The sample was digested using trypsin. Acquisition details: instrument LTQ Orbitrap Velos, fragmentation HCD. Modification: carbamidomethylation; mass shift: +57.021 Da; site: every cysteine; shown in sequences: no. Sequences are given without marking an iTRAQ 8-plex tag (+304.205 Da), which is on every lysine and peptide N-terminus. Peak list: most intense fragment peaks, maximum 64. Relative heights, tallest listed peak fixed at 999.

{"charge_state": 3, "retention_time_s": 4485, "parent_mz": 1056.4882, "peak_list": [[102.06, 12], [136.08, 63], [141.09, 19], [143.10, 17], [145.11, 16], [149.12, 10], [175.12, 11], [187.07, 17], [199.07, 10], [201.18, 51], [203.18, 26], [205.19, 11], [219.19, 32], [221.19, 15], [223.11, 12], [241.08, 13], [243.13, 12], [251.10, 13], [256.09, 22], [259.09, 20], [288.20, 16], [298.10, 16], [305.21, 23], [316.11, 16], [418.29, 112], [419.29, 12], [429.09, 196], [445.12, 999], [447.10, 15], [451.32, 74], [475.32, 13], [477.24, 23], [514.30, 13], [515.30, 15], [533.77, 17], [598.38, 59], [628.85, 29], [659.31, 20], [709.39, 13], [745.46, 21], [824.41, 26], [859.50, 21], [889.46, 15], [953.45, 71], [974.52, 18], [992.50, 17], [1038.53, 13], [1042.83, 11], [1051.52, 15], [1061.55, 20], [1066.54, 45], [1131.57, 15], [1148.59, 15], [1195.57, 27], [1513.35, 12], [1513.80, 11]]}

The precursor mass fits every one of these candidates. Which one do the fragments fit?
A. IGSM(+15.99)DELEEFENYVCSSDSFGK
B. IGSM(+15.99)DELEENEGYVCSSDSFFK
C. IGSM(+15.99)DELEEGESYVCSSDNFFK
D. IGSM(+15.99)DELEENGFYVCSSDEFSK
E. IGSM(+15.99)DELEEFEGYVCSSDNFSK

It is C, IGSM(+15.99)DELEEGESYVCSSDNFFK.

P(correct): 99%
Fragment ions:
E immonium: 102.06
Y immonium: 136.08
int. EEG-H2O: 298.10
cleaved tag: 305.21
int. EEG: 316.11
b(1): 418.29
b(1) isotope: 419.29
y(1): 451.32
b(2): 475.32
y(2): 598.38
b(4): 709.39
y(3): 745.46
b(5): 824.41
y(4): 859.50
b(6)-CH4SO: 889.46
b(6): 953.45
y(5): 974.52
a(7): 1038.53
y(6): 1061.55
b(7): 1066.54
y(7)-NH3: 1131.57
y(7): 1148.59
b(8): 1195.57